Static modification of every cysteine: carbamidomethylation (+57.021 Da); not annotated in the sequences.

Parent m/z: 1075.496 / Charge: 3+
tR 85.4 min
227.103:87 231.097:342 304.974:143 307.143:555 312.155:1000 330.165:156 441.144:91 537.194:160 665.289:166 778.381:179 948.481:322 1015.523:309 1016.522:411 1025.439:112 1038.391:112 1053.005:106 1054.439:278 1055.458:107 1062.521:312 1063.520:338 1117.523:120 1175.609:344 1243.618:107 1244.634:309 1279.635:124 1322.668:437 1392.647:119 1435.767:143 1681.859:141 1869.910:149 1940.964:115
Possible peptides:
#1 VTELSGCNMEYASTMDLFLNGLLKDDCK | 90%
Monoisotopic mass: 3223.4546 Da
Bond coverage: 13 of 27
From protein: Secreted protein (DPMN_060405, A0A9D4C560)
Species: Dreissena polymorpha
Measured neutral mass: 3223.466 Da
Order taken from the database: V1-E3, L4-Y11, S13-T14, M15-D16, G21-L22, C27-K28
Assigned peaks:
231.097  internal-TE
307.143  y2
312.155  b3-H2O
330.165  b3
537.194  y4
665.289  y5
778.381  y6
948.481  y8
1062.521  y9
1063.520  y9 M+1
1175.609  y10
1322.668  y11
1435.767  y12
1681.859  y14
1869.910  y16
1940.964  y17

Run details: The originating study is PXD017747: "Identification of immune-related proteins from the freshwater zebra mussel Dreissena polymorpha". Taxonomy: Dreissena polymorpha. Digest: trypsin. Acquisition was done on Q Exactive HF.